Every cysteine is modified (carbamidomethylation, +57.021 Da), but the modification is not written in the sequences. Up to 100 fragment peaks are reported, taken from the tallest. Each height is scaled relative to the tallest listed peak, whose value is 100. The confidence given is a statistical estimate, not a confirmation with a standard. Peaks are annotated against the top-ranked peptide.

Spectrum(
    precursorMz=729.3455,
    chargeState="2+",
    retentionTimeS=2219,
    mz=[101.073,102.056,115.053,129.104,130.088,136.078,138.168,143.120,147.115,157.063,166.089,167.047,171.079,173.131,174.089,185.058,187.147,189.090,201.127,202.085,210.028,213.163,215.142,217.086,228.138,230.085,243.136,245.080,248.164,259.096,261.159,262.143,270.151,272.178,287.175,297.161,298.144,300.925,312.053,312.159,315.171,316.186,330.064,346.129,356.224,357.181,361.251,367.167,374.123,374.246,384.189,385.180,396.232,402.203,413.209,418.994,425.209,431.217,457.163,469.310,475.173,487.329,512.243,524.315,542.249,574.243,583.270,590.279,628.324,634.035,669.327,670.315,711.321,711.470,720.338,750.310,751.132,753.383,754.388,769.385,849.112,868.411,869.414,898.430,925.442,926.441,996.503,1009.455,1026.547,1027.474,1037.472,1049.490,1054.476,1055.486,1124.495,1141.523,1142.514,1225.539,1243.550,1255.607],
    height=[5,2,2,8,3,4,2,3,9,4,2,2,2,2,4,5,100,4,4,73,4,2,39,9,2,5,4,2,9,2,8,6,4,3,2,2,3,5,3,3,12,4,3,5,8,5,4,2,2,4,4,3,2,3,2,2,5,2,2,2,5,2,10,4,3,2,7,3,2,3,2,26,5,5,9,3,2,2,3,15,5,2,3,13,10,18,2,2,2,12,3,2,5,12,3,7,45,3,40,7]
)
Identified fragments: y1 +K at 147.115, y2 +D at 262.143, y3 +Y at 425.209, y4 +S at 512.243, y6 +SA at 670.315, y7 +V at 769.385, y8 +E at 898.430, y9 +E at 1027.474, y11 +TD at 1243.550, b2 +TL at 215.142, b4 +TD at 431.217, y1-H2O at 129.104, y1-NH3 at 130.088, y9-H2O at 1009.455, y10-H2O at 1124.495, y11-H2O at 1225.539, b4-H2O at 413.209, b5-H2O at 542.249, a2 at 187.147, precursor-H2O++ at 720.338, int TD-CO at 189.090, int TD at 217.086, int DE at 245.080, int EE at 259.096, int TDE at 346.129, int DEE at 374.123, int TDEE at 475.173, imm. E at 102.056, imm. Y at 136.078
ID: TLTDEEVSASYDK
Reliability: confident, 99%
Mods: none
Molecular formula: C61H96N14O27
Calculated mass: 1456.6569 Da
Mass error: +13.4 ppm
Share of listed intensity explained: 47%
Organism: Brochothrix thermosphacta
Precursor neutral mass: 1456.676 Da
Another precursor seems to contribute: SNLSEGDNDYLTK, charge 2, m/z 728.35; its peaks: b2 at 202.085, y2 at 248.164, b3 at 315.171, y3 at 361.251, b4 at 402.203, y4 at 524.315, y8 at 925.442, y10 at 1141.523

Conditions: Sample conditions: material: bacterial cells; medium: meat simulation medium; time: exponential growth phase. The proteins had been digested by trypsin. The instrument was Q Exactive HF-X, and the fragmentation method was HCD.